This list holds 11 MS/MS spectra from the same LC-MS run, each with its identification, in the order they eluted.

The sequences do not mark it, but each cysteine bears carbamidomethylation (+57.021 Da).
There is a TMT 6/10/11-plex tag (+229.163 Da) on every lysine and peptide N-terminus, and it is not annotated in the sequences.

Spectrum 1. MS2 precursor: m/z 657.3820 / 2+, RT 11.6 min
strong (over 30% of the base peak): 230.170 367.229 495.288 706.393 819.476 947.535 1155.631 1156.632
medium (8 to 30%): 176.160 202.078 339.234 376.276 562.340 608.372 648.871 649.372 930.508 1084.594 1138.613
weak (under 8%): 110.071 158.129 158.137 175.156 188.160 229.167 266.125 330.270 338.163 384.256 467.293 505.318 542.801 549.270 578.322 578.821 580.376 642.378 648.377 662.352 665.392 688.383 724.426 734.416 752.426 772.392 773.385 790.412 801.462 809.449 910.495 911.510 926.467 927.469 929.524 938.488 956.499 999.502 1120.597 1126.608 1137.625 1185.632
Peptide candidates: {"HQIGSGEK": "99%"}
Error: -0.8 ppm | Matched intensity: 62% | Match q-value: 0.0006
Fragment matches:
376.276 → y1
505.318 → y2
562.340 → y3
649.372 → y4
706.393 → y5
819.476 → y6
947.535 → y7
367.229 → b1
495.288 → b2
608.372 → b3
665.392 → b4
752.426 → b5
809.449 → b6
938.488 → b7
688.383 → y5-H2O
801.462 → y6-H2O
929.524 → y7-H2O
930.508 → y7-NH3
734.416 → b5-H2O
339.234 → a1
467.293 → a2
580.376 → a3
724.426 → a5
910.495 → a7
648.377 → precursor-H2O++
648.871 → precursor-NH3++
110.071 → H immonium
230.170 → tag ion

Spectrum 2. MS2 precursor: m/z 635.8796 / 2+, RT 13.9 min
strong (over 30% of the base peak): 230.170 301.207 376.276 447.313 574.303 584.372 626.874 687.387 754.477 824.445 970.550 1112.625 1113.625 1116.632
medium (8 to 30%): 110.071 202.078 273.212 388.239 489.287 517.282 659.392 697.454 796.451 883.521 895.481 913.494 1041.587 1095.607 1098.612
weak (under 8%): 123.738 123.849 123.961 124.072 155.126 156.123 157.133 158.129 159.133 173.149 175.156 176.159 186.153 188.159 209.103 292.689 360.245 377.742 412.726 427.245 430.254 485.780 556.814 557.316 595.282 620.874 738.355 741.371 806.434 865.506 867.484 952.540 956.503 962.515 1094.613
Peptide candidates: {"ASEGLHAK": "99%"}
Error: -0.0 ppm | Matched intensity: 65% | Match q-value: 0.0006
Fragment matches:
376.276 → y1
447.313 → y2
584.372 → y3
697.454 → y4
754.477 → y5
377.742 → y5++
883.521 → y6
970.550 → y7
485.780 → y7++
301.207 → b1
388.239 → b2
517.282 → b3
574.303 → b4
687.387 → b5
824.445 → b6
412.726 → b6++
895.481 → b7
865.506 → y6-H2O
952.540 → y7-H2O
806.434 → b6-H2O
273.212 → a1
360.245 → a2
489.287 → a3
659.392 → a5
796.451 → a6
867.484 → a7
626.874 → precursor-H2O++
209.103 → HA internal
110.071 → H immonium
230.170 → tag ion

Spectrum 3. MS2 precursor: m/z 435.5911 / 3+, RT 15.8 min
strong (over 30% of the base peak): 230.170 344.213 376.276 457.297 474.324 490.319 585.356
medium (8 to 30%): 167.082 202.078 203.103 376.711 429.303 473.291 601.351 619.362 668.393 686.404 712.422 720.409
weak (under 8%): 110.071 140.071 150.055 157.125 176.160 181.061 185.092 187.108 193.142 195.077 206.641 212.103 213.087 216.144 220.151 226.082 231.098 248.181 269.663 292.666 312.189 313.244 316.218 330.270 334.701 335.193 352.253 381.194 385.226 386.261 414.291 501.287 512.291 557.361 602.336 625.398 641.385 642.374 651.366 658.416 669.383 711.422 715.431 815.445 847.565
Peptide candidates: {"NLQTENK": "99%"}
Error: +1.0 ppm | Matched intensity: 69% | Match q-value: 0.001
Fragment matches:
376.276 → y1
490.319 → y2
619.362 → y3
720.409 → y4
344.213 → b1
457.297 → b2
585.356 → b3
686.404 → b4
815.445 → b5
473.291 → y2-NH3
601.351 → y3-H2O
602.336 → y3-NH3
668.393 → b4-H2O
669.383 → b4-NH3
316.218 → a1
429.303 → a2
557.361 → a3
203.103 → TE-CO internal
213.087 → TE-H2O internal
231.098 → TE internal
230.170 → tag ion

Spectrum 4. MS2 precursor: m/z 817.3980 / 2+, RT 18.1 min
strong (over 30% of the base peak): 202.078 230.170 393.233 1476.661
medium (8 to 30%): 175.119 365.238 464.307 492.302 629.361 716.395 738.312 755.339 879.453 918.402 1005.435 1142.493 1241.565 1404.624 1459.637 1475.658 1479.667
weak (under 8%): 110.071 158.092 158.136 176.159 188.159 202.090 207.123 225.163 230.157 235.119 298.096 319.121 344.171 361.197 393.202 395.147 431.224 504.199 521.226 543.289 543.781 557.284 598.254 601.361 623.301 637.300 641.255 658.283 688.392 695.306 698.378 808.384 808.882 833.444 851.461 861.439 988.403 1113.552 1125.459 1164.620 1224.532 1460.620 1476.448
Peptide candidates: {"YVHSYPHCWR": "99%"}
Error: -0.5 ppm | Matched intensity: 64% | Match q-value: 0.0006
Fragment matches:
175.119 → y1
361.197 → y2
521.226 → y3
658.283 → y4
755.339 → y5
918.402 → y6
1005.435 → y7
1142.493 → y8
1241.565 → y9
393.233 → b1
492.302 → b2
629.361 → b3
716.395 → b4
879.453 → b5
1113.552 → b7
557.284 → b7++
637.300 → b8++
158.092 → y1-NH3
344.171 → y2-NH3
504.199 → y3-NH3
641.255 → y4-NH3
738.312 → y5-NH3
988.403 → y7-NH3
1125.459 → y8-NH3
1224.532 → y9-NH3
698.378 → b4-H2O
861.439 → b5-H2O
431.224 → b5-H2O++
365.238 → a1
464.307 → a2
601.361 → a3
688.392 → a4
851.461 → a5
808.384 → precursor-H2O++
808.882 → precursor-NH3++
207.123 → PH-CO internal
235.119 → PH internal
298.096 → HC internal
395.147 → PHC internal
110.071 → H immonium
230.170 → tag ion

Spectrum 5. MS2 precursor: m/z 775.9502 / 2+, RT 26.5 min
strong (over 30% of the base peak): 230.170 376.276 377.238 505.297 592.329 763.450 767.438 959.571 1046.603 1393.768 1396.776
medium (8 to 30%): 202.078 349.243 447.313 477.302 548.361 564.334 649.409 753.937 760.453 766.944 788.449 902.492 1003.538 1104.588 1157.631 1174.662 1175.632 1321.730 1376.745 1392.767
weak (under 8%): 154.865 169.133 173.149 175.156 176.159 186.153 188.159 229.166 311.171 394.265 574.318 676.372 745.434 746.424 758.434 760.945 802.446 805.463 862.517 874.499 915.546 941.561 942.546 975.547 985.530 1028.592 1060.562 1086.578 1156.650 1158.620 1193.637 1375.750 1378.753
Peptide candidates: {"FQSPVNTTAK": "99%"}
Error: -0.7 ppm | Matched intensity: 74% | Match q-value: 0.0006
Fragment matches:
376.276 → y1
447.313 → y2
548.361 → y3
649.409 → y4
763.450 → y5
862.517 → y6
959.571 → y7
1046.603 → y8
1174.662 → y9
377.238 → b1
505.297 → b2
592.329 → b3
788.449 → b5
902.492 → b6
1003.538 → b7
1104.588 → b8
1175.632 → b9
745.434 → y5-H2O
746.424 → y5-NH3
941.561 → y7-H2O
942.546 → y7-NH3
1028.592 → y8-H2O
1156.650 → y9-H2O
574.318 → b3-H2O
985.530 → b7-H2O
1086.578 → b8-H2O
349.243 → a1
477.302 → a2
564.334 → a3
760.453 → a5
874.499 → a6
975.547 → a7
766.944 → precursor-H2O++
767.438 → precursor-NH3++
311.171 → PVN internal
230.170 → tag ion

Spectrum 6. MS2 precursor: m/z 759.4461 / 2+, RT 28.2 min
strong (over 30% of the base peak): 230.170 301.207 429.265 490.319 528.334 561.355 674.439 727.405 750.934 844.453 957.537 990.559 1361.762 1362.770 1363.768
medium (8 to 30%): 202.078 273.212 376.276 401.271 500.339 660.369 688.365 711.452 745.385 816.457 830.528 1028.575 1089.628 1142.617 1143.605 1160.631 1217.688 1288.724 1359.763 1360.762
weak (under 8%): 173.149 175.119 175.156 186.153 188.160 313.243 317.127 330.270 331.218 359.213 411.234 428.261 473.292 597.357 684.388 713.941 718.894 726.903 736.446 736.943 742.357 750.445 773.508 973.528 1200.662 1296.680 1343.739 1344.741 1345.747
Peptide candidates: {"AQVCGVLANK": "99%"}
Error: -1.6 ppm | Matched intensity: 66% | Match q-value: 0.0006
Fragment matches:
376.276 → y1
490.319 → y2
561.355 → y3
674.439 → y4
773.508 → y5
830.528 → y6
990.559 → y7
1089.628 → y8
1217.688 → y9
301.207 → b1
429.265 → b2
528.334 → b3
688.365 → b4
745.385 → b5
844.453 → b6
957.537 → b7
1028.575 → b8
1142.617 → b9
473.292 → y2-NH3
973.528 → y7-NH3
1200.662 → y9-NH3
273.212 → a1
401.271 → a2
500.339 → a3
660.369 → a4
816.457 → a6
750.445 → precursor-H2O++
750.934 → precursor-NH3++
317.127 → VCG internal
230.170 → tag ion

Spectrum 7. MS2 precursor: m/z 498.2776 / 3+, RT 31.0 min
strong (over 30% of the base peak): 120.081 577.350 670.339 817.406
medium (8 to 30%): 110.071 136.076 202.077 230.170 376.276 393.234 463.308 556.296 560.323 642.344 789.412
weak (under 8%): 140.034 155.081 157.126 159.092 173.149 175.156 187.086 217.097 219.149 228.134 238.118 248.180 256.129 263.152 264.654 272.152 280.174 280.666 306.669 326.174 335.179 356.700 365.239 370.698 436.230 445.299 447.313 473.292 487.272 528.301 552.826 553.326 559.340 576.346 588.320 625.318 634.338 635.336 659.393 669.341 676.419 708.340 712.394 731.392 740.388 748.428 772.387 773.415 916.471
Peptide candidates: {"YYNFVNSK": "99%"}
Error: -1.2 ppm | Matched intensity: 82% | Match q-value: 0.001
Fragment matches:
376.276 → y1
463.308 → y2
577.350 → y3
676.419 → y4
393.234 → b1
556.296 → b2
670.339 → b3
817.406 → b4
916.471 → b5
445.299 → y2-H2O
559.340 → y3-H2O
560.323 → y3-NH3
280.174 → y3-H2O++
280.666 → y3-NH3++
659.393 → y4-NH3
365.239 → a1
528.301 → a2
642.344 → a3
789.412 → a4
120.081 → F immonium
136.076 → Y immonium
230.170 → tag ion

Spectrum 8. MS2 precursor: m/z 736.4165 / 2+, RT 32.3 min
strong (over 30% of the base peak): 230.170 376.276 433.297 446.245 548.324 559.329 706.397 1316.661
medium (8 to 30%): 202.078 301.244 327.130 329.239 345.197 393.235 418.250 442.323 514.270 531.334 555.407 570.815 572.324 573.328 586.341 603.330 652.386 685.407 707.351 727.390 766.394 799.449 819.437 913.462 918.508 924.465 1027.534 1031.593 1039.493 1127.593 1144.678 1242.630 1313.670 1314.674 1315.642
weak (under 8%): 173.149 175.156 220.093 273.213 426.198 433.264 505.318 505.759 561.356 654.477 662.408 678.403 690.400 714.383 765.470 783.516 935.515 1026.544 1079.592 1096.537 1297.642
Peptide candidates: {"YANEIFEK": "90%"}
Error: +4.1 ppm | Matched intensity: 19% | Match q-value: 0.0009
Fragment matches:
376.276 → y1
505.318 → y2
652.386 → y3
765.470 → y4
1079.592 → y7
393.235 → b1
707.351 → b4
230.170 → tag ion

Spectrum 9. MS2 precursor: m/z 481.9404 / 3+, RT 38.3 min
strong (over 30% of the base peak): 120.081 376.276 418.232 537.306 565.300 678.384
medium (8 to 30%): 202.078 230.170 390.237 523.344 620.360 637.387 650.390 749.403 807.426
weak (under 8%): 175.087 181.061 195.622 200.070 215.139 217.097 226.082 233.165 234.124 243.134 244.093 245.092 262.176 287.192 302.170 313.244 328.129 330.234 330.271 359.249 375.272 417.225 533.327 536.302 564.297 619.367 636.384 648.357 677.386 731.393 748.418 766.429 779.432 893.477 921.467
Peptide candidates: {"GMFLENFK": "99%"}
Error: -0.3 ppm | Matched intensity: 88% | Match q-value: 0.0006
Fragment matches:
376.276 → y1
523.344 → y2
262.176 → y2++
637.387 → y3
766.429 → y4
287.192 → b1
418.232 → b2
565.300 → b3
678.384 → b4
807.426 → b5
921.467 → b6
359.249 → y1-NH3
620.360 → y3-NH3
748.418 → y4-H2O
749.403 → y4-NH3
390.237 → a2
537.306 → a3
650.390 → a4
779.432 → a5
893.477 → a6
215.139 → LE-CO internal
226.082 → EN-H2O internal
243.134 → LE internal
244.093 → EN internal
120.081 → F immonium
230.170 → tag ion

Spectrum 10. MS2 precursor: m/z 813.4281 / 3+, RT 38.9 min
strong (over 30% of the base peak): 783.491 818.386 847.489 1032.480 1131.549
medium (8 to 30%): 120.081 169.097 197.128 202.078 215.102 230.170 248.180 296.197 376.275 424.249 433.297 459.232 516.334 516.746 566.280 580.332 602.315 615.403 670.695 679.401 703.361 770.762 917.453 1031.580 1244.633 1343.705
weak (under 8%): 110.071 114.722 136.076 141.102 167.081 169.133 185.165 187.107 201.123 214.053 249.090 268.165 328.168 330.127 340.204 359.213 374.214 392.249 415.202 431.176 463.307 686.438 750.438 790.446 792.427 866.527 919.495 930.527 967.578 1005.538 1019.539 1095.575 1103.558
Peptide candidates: {"EGWTDVDVIVTM[+15.9949]PAVM[+15.9949]GK": "99%"}
Error: -0.6 ppm | Matched intensity: 77% | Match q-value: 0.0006
Fragment matches:
376.275 → y1
433.297 → y2
580.332 → y3
679.401 → y4
340.204 → y4++
750.438 → y5
847.489 → y6
424.249 → y6++
1095.575 → y8
359.213 → b1
602.315 → b3
703.361 → b4
818.386 → b5
917.453 → b6
1032.480 → b7
1131.549 → b8
1244.633 → b9
1343.705 → b10
516.334 → y3-CH4SO
615.403 → y4-CH4SO
686.438 → y5-CH4SO
783.491 → y6-CH4SO
392.249 → y6-CH4SO++
930.527 → y7-CH4SO
1031.580 → y8-CH4SO
1103.558 → a8
141.102 → PA-CO internal
169.097 → PA internal
187.107 → DV-CO internal
201.123 → VT internal
215.102 → DV internal
249.090 → TM[+15.9949] internal
268.165 → PAV internal
330.127 → DVD internal
415.202 → M[+15.9949]PAV internal
431.176 → TDVD internal
230.170 → tag ion

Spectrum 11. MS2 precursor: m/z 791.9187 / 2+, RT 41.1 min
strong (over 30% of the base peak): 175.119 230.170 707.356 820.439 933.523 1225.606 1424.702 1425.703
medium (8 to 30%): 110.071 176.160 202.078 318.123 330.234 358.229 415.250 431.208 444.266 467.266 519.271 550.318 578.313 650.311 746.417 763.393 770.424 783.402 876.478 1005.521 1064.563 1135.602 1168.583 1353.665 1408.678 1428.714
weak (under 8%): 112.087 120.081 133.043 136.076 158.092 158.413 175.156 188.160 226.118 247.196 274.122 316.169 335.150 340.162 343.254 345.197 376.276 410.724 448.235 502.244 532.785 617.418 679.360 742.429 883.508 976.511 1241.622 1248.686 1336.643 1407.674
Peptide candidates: {"QGYEILMALCR": "99%"}
Error: +1.2 ppm | Matched intensity: 61% | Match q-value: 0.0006
Fragment matches:
175.119 → y1
335.150 → y2
448.235 → y3
519.271 → y4
650.311 → y5
763.393 → y6
876.478 → y7
1005.521 → y8
1168.583 → y9
1225.606 → y10
358.229 → b1
415.250 → b2
578.313 → b3
707.356 → b4
820.439 → b5
933.523 → b6
1064.563 → b7
1135.602 → b8
1248.686 → b9
158.092 → y1-NH3
318.123 → y2-NH3
431.208 → y3-NH3
502.244 → y4-NH3
330.234 → a1
550.318 → a3
679.360 → a4
783.402 → precursor-NH3++
274.122 → LC internal
316.169 → LMA internal
112.087 → R-NH3 immonium
133.043 → C(cam) immonium
136.076 → Y immonium
230.170 → tag ion

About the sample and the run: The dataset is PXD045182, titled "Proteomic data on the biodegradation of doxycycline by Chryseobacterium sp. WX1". The sample under study is from Chryseobacterium sp. P567. The sample: strain: WX1; material: cells; time: 24 h; medium: doxycycline degradation medium. Proteins were cut into peptides with trypsin. Acquisition details: instrument Orbitrap Exploris 480, fragmentation HCD.